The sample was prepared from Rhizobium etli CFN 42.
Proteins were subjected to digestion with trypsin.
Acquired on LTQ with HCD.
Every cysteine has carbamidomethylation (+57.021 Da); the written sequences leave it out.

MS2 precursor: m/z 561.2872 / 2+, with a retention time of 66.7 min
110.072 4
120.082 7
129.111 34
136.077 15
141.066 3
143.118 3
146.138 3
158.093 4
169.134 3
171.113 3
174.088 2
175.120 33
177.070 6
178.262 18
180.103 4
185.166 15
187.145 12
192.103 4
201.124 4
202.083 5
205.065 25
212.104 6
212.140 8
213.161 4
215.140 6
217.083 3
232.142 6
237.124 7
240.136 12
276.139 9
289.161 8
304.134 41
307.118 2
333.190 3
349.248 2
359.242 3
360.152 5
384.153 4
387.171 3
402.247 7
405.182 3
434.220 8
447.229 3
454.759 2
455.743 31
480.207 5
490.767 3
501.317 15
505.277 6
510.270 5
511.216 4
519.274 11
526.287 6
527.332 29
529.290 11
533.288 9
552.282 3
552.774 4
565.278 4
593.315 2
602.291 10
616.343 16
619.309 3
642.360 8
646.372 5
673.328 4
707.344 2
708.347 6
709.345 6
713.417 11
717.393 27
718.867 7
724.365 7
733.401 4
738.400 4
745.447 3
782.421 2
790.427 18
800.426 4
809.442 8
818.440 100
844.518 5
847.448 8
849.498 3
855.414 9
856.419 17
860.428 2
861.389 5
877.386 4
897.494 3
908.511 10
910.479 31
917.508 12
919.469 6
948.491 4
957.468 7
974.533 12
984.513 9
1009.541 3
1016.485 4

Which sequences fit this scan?
M(ox)GVTTDVLNR
Certainty: very high, 99%
Not ruled out: nothing close

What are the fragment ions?
mz,ion
141.066,b2-64
158.093,y1-17
175.120,y1
177.070,a2
205.065,b2
240.136,b3-64
276.139,a3
289.161,y2
304.134,b3
387.171,b4-18
402.247,y3
405.182,b4
501.317,y4
529.290,prec-64^2+
552.282,prec-18^2+
552.774,prec-17^2+
616.343,y5
717.393,y6
800.426,y7-18
818.440,y7
917.508,y8
974.533,y9